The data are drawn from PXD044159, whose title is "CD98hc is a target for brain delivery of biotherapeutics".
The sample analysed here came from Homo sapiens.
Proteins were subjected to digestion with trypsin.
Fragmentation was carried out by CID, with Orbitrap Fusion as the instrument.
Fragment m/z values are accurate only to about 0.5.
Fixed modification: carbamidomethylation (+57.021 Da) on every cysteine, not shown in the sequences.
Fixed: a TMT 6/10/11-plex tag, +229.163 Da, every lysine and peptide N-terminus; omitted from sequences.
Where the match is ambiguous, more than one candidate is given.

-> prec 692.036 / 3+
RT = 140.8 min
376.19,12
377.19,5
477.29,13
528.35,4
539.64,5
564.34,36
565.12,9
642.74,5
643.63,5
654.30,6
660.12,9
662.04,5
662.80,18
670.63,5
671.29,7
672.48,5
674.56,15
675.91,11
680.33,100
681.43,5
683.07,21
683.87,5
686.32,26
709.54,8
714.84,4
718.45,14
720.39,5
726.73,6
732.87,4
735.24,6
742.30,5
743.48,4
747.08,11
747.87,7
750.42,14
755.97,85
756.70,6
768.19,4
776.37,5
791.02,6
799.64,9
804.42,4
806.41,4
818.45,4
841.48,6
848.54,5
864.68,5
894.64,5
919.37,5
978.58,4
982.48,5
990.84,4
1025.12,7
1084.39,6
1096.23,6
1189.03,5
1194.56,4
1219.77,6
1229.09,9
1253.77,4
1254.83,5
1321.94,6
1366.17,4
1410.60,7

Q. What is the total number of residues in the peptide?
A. The peptide has 14 residues.

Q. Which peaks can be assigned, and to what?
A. 376.19 (y1); 477.29 (y2); 564.34 (y3); 662.80 (b10^2+); 686.32 (precursor-H2O^3+); 718.45 (b4); 747.08 (b11-H2O^2+); 750.42 (y4); 755.97 (b11^2+); 799.64 (b12^2+); 978.58 (y6); 1194.56 (y8-H2O)

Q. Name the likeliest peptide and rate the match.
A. {"EVFISGSFNNWSTK": "99%"}

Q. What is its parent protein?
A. 5'-AMP-activated protein kinase subunit beta-2 (PRKAB2, O43741), residues 89 to 102.

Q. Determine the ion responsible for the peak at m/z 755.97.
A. mz=755.97; ion=b11^2+; description=the first 11 residues (EVFISGSFNNW), charge 2+

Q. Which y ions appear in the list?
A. y1, y2, y3, y4 and y6.

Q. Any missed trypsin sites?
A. None were missed.